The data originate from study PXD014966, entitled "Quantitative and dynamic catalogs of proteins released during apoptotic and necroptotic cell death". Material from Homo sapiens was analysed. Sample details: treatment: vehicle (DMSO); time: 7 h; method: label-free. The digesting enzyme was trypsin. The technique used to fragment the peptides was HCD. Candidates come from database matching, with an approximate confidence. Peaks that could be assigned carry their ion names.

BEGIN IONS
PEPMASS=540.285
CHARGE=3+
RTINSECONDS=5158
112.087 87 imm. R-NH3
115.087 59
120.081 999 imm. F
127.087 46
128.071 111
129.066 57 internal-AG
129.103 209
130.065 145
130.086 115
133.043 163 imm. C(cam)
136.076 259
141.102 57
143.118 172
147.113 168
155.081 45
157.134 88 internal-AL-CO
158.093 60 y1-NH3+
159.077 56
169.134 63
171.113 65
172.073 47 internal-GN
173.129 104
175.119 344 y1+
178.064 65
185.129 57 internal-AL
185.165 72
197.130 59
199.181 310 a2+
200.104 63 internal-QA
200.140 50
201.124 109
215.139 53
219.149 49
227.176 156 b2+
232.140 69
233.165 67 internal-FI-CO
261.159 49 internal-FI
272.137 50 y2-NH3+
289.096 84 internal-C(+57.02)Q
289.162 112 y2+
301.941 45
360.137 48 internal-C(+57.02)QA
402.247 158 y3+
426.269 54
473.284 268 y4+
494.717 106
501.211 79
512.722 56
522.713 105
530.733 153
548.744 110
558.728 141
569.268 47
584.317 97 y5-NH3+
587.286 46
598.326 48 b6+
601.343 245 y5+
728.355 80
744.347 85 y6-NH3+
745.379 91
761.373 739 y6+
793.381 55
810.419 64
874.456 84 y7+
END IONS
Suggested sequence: LLEAGNFIC(+57.02)QALNR - near certain, 99%
Mods: carbamidomethylation on C9 | Formula: C70H115N21O21S | Monoisotopic mass: 1617.8297 Da | Backbone bonds with an ion: 9 of 13 | Protein match: Hydroxymethylglutaryl-CoA lyase, mitochondrial (HMGCL, P35914) | Protein's organism: Homo sapiens | Stretches of unproven order: E3-N6